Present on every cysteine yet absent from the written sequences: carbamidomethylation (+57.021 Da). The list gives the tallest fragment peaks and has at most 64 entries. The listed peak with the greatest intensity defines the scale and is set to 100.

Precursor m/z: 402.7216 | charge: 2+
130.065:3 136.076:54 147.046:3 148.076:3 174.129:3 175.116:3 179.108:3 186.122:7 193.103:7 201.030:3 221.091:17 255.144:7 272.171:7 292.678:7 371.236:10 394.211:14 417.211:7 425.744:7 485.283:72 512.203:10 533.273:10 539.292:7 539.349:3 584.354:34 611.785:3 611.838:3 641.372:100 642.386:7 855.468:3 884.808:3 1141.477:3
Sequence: YGVNVPR 99%
Mods: none | Formula: C36H57N11O10 | Calculated monoisotopic mass: 803.4290 Da | Intensity explained: 79% | Backbone bonds with an ion: 6 of 6 | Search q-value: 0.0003 | From protein: Succinate--CoA ligase [ADP-forming] subunit beta, mitochondrial (LOC101493504, A0A1S2XWL1) | Protein positions: 42-48 | Protein's organism: Cicer arietinum | Order taken from the database: none
Fragment ions: 136.076 is Imm-Y, 175.116 is y1, 221.091 is b2, 255.144 is y2-17, 272.171 is y2, 292.678 is y5^2, 371.236 is y3, 394.211 is p-17^2, 485.283 is y4, 533.273 is b5, 584.354 is y5, 641.372 is y6

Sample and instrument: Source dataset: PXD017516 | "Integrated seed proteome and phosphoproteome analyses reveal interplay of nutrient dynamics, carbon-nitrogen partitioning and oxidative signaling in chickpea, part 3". The sample analysed here came from Cicer arietinum. Phosphoproteome study of chickpea seeds across three sequential developmental phases (nutrient synthesis, accumulation and utilization), spanning the photoheterotrophic developing seed to mature and germinating seeds. TiO2-enriched phosphopeptides from each phase were analysed in triplicate. Proteins were proteolysed with trypsin. Which instrument? TripleTOF 6600.